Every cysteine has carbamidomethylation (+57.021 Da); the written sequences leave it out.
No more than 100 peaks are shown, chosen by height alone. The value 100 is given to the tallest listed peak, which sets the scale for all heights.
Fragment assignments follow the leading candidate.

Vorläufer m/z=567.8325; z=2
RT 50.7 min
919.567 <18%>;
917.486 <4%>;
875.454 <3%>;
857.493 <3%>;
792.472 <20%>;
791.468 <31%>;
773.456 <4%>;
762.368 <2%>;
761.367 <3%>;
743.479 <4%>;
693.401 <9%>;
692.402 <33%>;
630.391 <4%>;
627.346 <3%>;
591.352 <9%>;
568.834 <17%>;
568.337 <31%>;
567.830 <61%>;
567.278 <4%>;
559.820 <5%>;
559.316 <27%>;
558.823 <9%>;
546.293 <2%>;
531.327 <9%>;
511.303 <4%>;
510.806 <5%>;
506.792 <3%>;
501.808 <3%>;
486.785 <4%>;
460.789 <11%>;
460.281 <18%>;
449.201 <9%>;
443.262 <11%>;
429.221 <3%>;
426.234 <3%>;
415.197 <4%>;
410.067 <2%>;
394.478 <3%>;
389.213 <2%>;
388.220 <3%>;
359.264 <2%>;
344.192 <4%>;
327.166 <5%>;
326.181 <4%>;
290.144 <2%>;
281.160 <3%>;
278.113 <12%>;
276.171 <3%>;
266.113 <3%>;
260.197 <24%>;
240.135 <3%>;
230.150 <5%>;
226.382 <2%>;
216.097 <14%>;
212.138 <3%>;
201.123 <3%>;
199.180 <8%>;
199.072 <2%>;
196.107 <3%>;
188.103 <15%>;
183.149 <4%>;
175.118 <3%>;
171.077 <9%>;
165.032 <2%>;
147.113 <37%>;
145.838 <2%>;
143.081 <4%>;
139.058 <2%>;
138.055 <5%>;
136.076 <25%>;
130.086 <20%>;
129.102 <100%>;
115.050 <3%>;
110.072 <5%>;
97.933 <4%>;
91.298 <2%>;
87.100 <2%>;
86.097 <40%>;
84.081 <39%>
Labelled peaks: 129.102 is y1-18, 567.830 is prec^2, 86.097 is Imm-L/I, 84.081 is Imm-K-17, 147.113 is y1, 692.402 is y6, 791.468 is y7, 559.316 is prec-17^2, 260.197 is y2, 792.472 is y7 13C, 130.086 is y1-17, 460.281 is y8^2, 919.567 is y8, 188.103 is a2, 216.097 is b2, 443.262 is b4, 558.823 is prec-18^2, 693.401 is y6 13C, 591.352 is y5, 510.806 is y9^2, 327.166 is b3-17, 230.150 is int. TK, 559.820 is prec-17^2 13C, 773.456 is y7-18, 344.192 is b3, 326.181 is b3-18, 511.303 is y9^2 13C, 426.234 is b4-17, 212.138 is int. TK-18, 201.123 is int. VT, 501.808 is y9-18^2, 87.100 is Imm-L/I 13C, 359.264 is y3, 199.072 is b2-17
Assignment: NTKVTMTVLK (secure, 99%)
Modifications: none
Molecular formula: C49H91N13O15S
Error: +2.3 ppm
Explained intensity: 71%
Cleavages seen: 8 of 9
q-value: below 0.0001
Protein: Vitellogenin (NEMVEDRAFT_v1g205229, A7S177)

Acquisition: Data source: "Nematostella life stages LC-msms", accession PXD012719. The sample material stems from Nematostella vectensis. Protease: trypsin. These are HCD spectra acquired on Q Exactive.